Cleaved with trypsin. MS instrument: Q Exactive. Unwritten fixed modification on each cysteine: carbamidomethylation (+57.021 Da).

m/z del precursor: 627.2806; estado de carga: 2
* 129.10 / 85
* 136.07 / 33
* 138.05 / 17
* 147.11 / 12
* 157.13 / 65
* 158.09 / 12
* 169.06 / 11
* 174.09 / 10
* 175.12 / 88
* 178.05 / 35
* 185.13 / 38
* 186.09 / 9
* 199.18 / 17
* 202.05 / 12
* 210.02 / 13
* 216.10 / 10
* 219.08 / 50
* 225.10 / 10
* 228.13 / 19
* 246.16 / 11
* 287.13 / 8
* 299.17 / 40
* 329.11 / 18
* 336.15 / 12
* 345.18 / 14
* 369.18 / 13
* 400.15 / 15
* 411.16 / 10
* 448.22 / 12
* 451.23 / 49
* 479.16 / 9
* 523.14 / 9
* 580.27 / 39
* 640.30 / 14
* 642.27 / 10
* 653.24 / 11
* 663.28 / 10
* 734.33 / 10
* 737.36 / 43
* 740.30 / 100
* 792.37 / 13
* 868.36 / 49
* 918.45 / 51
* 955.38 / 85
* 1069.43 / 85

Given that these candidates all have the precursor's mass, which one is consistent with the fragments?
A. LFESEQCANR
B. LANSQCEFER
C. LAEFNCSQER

LANSQCEFER (B). How many b and y ions does each candidate match? 2 for A, 9 for B and 3 for C.

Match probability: 0.99
Fragment ions:
- a2, 157.13
- y1-NH3, 158.09
- y1, 175.12
- b2, 185.13
- int. AN, 186.09
- int. SQ, 216.10
- y2-NH3, 287.13
- b3, 299.17
- y3, 451.23
- y4, 580.27
- y5, 740.30
- y6, 868.36
- y7, 955.38
- y8, 1069.43